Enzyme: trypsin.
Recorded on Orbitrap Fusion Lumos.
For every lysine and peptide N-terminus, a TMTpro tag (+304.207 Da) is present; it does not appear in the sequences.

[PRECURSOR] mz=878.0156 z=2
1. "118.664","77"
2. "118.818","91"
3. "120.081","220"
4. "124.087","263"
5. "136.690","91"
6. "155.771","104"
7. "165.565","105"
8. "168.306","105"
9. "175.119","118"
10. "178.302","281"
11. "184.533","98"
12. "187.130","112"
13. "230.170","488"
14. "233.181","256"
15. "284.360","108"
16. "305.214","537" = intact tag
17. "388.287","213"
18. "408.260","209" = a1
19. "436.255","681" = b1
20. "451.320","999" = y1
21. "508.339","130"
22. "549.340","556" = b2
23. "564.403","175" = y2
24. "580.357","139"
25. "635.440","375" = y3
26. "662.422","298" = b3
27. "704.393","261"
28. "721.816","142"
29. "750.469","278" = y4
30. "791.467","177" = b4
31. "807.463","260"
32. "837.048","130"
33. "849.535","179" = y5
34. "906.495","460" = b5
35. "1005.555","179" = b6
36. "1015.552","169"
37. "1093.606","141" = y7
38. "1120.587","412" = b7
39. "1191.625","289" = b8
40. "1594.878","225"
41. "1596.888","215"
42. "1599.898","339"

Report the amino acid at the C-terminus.
Lysine, K.

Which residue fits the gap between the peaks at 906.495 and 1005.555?
Difference 99.060, in line with valine (V) (residue mass 99.068).

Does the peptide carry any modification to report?
None to report.

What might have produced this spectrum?
MLIEDVDALK, near certain, 99%

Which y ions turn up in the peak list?
y1, y2, y3, y4, y5 and y7.

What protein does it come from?
RNA-binding protein 27 (Rbm27, Q5SFM8), residues 1 to 10.

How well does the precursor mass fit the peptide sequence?
Theory gives m/z 878.0145; the error is then +1.2 ppm.